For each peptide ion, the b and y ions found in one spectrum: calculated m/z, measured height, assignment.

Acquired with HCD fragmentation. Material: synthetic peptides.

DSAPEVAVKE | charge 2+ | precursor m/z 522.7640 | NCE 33
148.060;10 (y1) | 203.066;22 (b2) | 274.103;3 (b3) | 276.155;32 (y2) | 375.224;9 (y3) | 386.216;100 (y7 2+) | 421.735;10 (y8 2+) | 446.261;15 (y4) | 545.329;17 (y5) | 674.372;10 (y6) |
771.425;45 (y7) | 842.462;6 (y8) | 929.494;1 (y9)

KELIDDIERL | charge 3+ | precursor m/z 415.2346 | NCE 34
132.102;17 (y1) | 258.145;12 (b2) | 265.668;4 (y4 2+) | 288.203;18 (y2) | 371.229;33 (b3) | 417.246;100 (y3) | 484.313;14 (b4) | 530.330;22 (y4) | 599.340;8 (b5) | 645.357;15 (y5) |
714.367;21 (b6) | 760.384;6 (y6)

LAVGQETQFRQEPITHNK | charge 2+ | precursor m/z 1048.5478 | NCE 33
147.113;7 (y1) | 185.128;52 (b2) | 261.156;100 (y2) | 284.197;9 (b3) | 341.218;7 (b4) | 398.215;98 (y3) | 469.277;8 (b5) | 499.262;86 (y4) | 598.320;8 (b6) | 612.346;6 (y5) |
694.352;10 (b12 2+) | 699.367;5 (b7) | 709.399;77 (y6) | 742.878;5 (b13 2+) | 749.892;9 (y12 2+) | 814.413;7 (y13 2+) | 827.426;5 (b8) | 838.442;6 (y7) | 878.442;4 (y14 2+) | 906.953;24 (y15 2+) |
918.474;16 (b16 2+) | 956.487;24 (y16 2+) | 966.500;7 (y8) | 974.494;6 (b9) | 975.495;36 (b17 2+) | 992.006;15 (y17 2+) | 1122.601;9 (y9) | 1130.595;18 (b10) | 1258.654;16 (b11) | 1269.670;17 (y10) |
1387.696;86 (b12) | 1397.728;14 (y11) | 1484.749;7 (b13) | 1498.776;18 (y12) | 1597.833;39 (b14) | 1627.819;14 (y13) | 1698.881;34 (b15) | 1812.899;9 (y15) | 1835.940;8 (b16)

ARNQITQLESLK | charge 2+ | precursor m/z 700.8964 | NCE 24
147.113;67 (y1) | 228.146;12 (b2) | 260.197;17 (y2) | 347.229;100 (y3) | 463.264;17 (b8 2+) | 476.271;33 (y4) | 527.786;17 (b9 2+) | 571.302;42 (b10 2+) | 583.331;17 (b5) | 684.379;12 (b6) |
812.437;42 (b7) | 818.462;33 (y7) | 925.521;38 (b8) | 1054.564;100 (b9) | 1141.596;54 (b10) | 1173.647;12 (y10) | 1254.680;100 (b11)

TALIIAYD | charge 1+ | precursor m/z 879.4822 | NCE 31
173.092;20 (b2) | 286.176;100 (b3) | 297.108;21 (y2) | 368.145;3 (y3) | 399.260;61 (b4) | 481.229;2 (y4) | 512.344;12 (b5) | 583.381;6 (b6)

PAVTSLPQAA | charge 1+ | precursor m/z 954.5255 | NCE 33
169.097;32 (b2) | 268.166;46 (b3) | 289.151;3 (y3) | 369.213;27 (b4) | 386.203;100 (y4) | 456.245;37 (b5) | 499.287;8 (y5) | 569.329;17 (b6) | 865.478;4 (b9)

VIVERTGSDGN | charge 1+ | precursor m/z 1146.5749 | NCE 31
213.160;5 (b2) | 312.228;2 (b3) | 441.271;2 (b4) | 550.210;3 (y6) | 597.372;9 (b5) | 706.311;13 (y7) | 957.500;100 (b9) | 1014.521;4 (b10)

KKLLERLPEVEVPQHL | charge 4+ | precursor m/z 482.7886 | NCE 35
129.102;36 (b2 2+) | 132.102;10 (y1) | 247.640;41 (y4 2+) | 257.197;9 (b2) | 269.161;100 (y2) | 294.536;1 (b7 3+) | 297.174;2 (y5 2+) | 326.887;1 (b8 3+) | 369.901;4 (b9 3+) | 370.281;5 (b3) |
384.758;2 (b6 2+) | 397.219;8 (y3) | 441.300;9 (b7 2+) | 483.365;2 (b4) | 489.827;6 (b8 2+) | 494.272;96 (y4) | 554.348;84 (b9 2+) | 593.341;14 (y5) | 603.882;60 (b10 2+) | 668.403;68 (b11 2+) |
717.938;3 (b12 2+) | 722.383;3 (y6) | 768.509;2 (b6) | 881.593;3 (b7) | 1107.688;5 (b9) | 1335.799;2 (b11)

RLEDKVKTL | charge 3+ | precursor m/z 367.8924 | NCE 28
132.102;32 (y1) | 233.150;18 (y2) | 270.192;35 (b2) | 294.708;12 (y5 2+) | 321.682;2 (b5 2+) | 352.221;21 (y6 2+) | 361.245;24 (y3) | 399.235;70 (b3) | 435.264;53 (b7 2+) | 460.313;26 (y4) |
485.788;34 (b8 2+) | 514.262;100 (b4) | 588.408;4 (y5) | 642.357;43 (b5) | 741.425;41 (b6)

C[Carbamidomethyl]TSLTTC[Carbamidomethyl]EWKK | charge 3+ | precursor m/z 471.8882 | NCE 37
147.113;87 (y1) | 262.086;100 (b2) | 275.208;79 (y2) | 349.118;38 (b3) | 375.684;20 (y5 2+) | 426.208;39 (y6 2+) | 461.287;82 (y3) | 462.202;8 (b4) | 476.731;34 (y7 2+) | 533.273;10 (y8 2+) |
563.249;6 (b5) | 576.790;4 (y9 2+) | 590.330;38 (y4) | 750.360;95 (y5) | 851.408;77 (y6) | 952.456;80 (y7) | 1065.540;7 (y8)

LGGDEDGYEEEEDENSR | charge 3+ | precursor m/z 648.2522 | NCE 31
171.113;14 (b2) | 175.119;20 (y1) | 343.161;14 (b4) | 376.194;67 (y3) | 472.204;13 (b5) | 505.237;67 (y4) | 620.263;100 (y5) | 644.252;30 (b7) | 749.306;79 (y6) | 807.316;15 (b8) |
878.349;48 (y7) | 936.358;17 (b9) | 1007.391;35 (y8) | 1065.401;10 (b10) | 1136.434;12 (y9)

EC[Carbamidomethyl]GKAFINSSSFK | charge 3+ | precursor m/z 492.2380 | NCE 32
147.113;23 (y1) | 278.142;2 (y5 2+) | 290.081;4 (b2) | 294.181;24 (y2) | 381.213;21 (y3) | 468.245;28 (y4) | 546.234;3 (b5) | 555.277;58 (y5) | 564.806;4 (y10 2+) | 593.317;10 (y11 2+) |
669.320;100 (y6) | 673.332;9 (y12 2+) | 693.302;10 (b6) | 782.404;20 (y7) | 806.387;2 (b7) | 929.473;11 (y8) | 1000.510;14 (y9)

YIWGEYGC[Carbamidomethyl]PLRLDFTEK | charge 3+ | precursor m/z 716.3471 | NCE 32
147.113;32 (y1) | 276.155;16 (y2) | 277.155;31 (b2) | 377.203;15 (y3) | 463.234;2 (b3) | 520.255;5 (b4) | 524.271;25 (y4) | 559.814;7 (y9 2+) | 639.298;4 (y5) | 639.829;4 (y10 2+) |
649.298;2 (b5) | 668.340;26 (y11 2+) | 749.872;37 (y12 2+) | 752.383;4 (y6) | 814.393;16 (y13 2+) | 842.904;75 (y14 2+) | 885.919;2 (b14 2+) | 908.484;4 (y7) | 935.943;86 (y15 2+) | 936.443;100 (b15 2+) |
992.485;5 (y16 2+) | 1118.620;20 (y9) | 1278.651;3 (y10) | 1335.673;10 (y11) | 1498.736;4 (y12) | 1684.800;1 (y14)

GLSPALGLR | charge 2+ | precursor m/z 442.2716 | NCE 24
171.113;32 (b2) | 175.119;2 (y1) | 258.145;19 (b3) | 313.703;100 (y6 2+) | 345.224;16 (y3) | 357.219;54 (y7 2+) | 458.309;20 (y4) | 529.346;20 (y5) | 539.319;1 (b6) | 626.398;67 (y6) |
713.430;39 (y7)